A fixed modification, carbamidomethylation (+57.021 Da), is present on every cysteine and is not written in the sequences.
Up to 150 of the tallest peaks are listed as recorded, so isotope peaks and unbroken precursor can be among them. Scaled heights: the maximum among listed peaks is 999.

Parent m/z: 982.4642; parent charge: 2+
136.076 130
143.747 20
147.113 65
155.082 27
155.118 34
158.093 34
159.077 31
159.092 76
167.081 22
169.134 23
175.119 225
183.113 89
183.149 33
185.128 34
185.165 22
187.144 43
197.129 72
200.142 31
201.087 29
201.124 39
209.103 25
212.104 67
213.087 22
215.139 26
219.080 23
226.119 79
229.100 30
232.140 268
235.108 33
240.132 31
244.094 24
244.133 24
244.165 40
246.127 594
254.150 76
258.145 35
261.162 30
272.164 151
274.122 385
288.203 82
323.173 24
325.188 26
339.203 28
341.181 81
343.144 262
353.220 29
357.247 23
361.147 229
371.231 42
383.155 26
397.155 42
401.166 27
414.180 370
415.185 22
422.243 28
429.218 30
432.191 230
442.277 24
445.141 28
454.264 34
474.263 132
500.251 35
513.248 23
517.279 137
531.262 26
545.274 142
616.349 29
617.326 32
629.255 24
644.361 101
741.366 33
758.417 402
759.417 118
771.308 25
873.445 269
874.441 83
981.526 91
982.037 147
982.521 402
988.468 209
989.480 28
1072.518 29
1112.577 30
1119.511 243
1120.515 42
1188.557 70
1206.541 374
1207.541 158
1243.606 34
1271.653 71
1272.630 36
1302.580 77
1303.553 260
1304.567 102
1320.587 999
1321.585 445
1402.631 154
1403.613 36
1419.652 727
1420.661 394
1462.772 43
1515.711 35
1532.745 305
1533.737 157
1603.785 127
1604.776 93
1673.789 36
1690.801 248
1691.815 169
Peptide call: CLSALVNSMDDNGLLEGR
Probability: 99%
Mass error: -0.0 ppm | Explained intensity: 71% | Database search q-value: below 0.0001 | From protein: Transglutaminase-like domain-containing protein (DPMN_180250, A0A9D4EDV7) | Species: Dreissena polymorpha | Observed mass: 1962.914 Da
Peak identities: y1-NH3 158.093, SA internal 159.077, y1 175.119, LS-H2O internal 183.113, AL internal 185.128, LS internal 201.124, SM internal 219.080, y2 232.140, a2 246.127, b2 274.122, b3-H2O 343.144, SALV internal 371.231, b4-H2O 414.180, b4-H2O isotope 415.185, b4 432.191, y4 474.263, a5 517.279, b5 545.274, b7-NH3 741.366, y7 758.417, y7 isotope 759.417, y8 873.445, y8 isotope 874.441, y9 988.468, y9 isotope 989.480, y10 1119.511, y10 isotope 1120.515, y11 1206.541, y11 isotope 1207.541, y12-H2O 1302.580, y12 1320.587, y12 isotope 1321.585, y13-NH3 1402.631, y13 1419.652, y13 isotope 1420.661, y14-NH3 1515.711, y14 1532.745, y14 isotope 1533.737, y15 1603.785, y15 isotope 1604.776, y16-NH3 1673.789, y16 1690.801, y16 isotope 1691.815

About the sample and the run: Source species: Dreissena polymorpha. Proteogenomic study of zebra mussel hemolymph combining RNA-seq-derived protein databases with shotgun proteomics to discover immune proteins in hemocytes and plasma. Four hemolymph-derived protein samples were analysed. Proteolysis: trypsin. Data were collected on Q Exactive.